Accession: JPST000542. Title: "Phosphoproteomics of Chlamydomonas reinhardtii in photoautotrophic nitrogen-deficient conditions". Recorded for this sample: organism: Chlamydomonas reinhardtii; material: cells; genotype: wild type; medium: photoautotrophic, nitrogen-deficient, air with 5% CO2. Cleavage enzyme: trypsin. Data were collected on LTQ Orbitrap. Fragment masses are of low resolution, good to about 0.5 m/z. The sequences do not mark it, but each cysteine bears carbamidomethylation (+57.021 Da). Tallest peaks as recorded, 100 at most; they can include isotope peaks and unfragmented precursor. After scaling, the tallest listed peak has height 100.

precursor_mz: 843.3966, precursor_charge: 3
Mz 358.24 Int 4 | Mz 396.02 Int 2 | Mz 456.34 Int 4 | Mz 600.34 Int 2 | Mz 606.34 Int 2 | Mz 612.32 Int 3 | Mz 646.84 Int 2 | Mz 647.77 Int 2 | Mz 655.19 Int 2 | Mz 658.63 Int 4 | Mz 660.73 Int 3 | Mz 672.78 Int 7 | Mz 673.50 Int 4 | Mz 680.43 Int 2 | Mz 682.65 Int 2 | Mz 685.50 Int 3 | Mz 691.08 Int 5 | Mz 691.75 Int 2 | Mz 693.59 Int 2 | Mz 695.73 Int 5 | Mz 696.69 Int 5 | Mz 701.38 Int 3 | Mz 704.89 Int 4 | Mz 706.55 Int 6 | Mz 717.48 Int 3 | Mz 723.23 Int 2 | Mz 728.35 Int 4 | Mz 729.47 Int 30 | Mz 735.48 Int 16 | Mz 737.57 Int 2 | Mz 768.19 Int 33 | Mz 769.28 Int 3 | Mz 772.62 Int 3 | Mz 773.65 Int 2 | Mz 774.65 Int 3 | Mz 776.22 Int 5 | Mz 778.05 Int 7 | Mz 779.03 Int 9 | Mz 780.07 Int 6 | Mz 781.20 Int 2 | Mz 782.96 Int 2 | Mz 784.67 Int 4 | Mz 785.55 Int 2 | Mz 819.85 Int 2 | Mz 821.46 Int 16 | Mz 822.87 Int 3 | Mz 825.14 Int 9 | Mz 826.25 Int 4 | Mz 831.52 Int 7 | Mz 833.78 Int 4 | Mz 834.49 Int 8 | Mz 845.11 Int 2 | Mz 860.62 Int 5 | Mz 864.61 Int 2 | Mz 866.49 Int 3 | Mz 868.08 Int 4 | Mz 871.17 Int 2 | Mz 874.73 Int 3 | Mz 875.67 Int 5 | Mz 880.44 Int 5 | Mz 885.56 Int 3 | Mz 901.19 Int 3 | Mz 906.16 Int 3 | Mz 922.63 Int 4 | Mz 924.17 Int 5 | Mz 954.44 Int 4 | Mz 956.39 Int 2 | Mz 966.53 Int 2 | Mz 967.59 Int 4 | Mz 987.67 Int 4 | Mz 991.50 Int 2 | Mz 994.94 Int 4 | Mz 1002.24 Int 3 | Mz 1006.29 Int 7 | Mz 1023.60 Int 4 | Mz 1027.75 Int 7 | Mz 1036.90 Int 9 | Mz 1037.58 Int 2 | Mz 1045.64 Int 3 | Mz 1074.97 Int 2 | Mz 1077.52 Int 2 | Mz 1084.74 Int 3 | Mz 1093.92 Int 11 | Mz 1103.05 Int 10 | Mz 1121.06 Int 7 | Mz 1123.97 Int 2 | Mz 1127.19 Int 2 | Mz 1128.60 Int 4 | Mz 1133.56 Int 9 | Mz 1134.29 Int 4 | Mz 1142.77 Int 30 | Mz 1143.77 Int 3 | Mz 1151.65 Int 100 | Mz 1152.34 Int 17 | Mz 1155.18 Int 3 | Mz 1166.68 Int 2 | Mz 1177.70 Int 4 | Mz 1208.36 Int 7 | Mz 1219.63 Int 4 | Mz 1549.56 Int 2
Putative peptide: LLPDPAVAATGAAATGTGLTS[Phospho]GVNS[Phospho]R
Certainty: weak, 45%
Not ruled out: LLPDPAVAATGAAAT[Phospho]GTGLTSGVNS[Phospho]R, very weak, 30%; LLPDPAVAATGAAATGTGLT[Phospho]SGVNS[Phospho]R, very weak, 15%
The peaks do not settle the modification site.
Observed mass: 2527.168 Da
Ion assignments (top candidate):
- y24++ or y10, 1151.65
- b18++, 768.19
- y24-H2O++, 1142.77
- b24++ or y23-H2O++, 1093.92
- y23++, 1103.05
- y6, 779.03
- y10-H2O, 1133.56
- b19++, 825.14
- b7, 706.55
- y6 iso1, 780.07
- y7, 880.44
- b14, 1219.63
- y3-H3PO4, 358.24
- y5, 612.32
- b12, 1077.52